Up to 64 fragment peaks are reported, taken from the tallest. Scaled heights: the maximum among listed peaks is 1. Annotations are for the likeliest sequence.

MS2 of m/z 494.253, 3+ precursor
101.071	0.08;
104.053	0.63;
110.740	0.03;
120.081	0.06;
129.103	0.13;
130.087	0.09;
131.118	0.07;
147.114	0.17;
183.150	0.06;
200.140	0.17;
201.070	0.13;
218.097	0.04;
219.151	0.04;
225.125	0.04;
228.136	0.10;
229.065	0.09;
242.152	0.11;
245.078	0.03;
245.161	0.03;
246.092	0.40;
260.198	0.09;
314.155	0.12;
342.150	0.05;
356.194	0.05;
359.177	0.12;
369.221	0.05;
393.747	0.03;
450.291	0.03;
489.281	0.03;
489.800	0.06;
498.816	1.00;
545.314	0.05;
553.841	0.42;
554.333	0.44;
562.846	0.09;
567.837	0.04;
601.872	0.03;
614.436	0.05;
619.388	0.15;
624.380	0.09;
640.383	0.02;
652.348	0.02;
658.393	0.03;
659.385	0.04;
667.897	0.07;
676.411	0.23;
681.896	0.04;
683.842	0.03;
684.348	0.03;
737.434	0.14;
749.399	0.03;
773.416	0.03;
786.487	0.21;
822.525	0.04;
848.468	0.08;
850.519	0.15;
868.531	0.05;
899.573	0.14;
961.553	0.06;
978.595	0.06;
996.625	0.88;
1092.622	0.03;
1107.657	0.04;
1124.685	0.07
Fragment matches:
- 147.114: y1 +K
- 129.103: y1-H2O
- 130.087: y1-NH3
- 773.416: y6-NH3
- 219.151: a2
- 120.081: imm F
Potential peptides:
  VFDEAETWVKEK: 60%
Looks chimeric with: MNIQPLGDRVVIK, 3+, precursor 494.96. Ions: b2 246.092, y2 260.198, b3 359.177, y5 614.436, y7 786.487, y8 899.573, y9 996.625, y10 1124.685

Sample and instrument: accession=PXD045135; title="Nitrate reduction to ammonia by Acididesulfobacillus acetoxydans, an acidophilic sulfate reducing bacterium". This one is from Acididesulfobacillus acetoxydans. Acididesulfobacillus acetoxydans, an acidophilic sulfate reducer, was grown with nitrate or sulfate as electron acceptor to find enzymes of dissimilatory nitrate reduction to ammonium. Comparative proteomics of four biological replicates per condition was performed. Experimental condition: strain: DSM 29876; material: cells; medium: anoxic basal medium with glycerol and yeast extract; time: mid-exponential phase; treatment: sulfate as electron acceptor (20 mM sulfate). Protein cleavage by trypsin. Spectra from Orbitrap Exploris 480, fragmentation method HCD.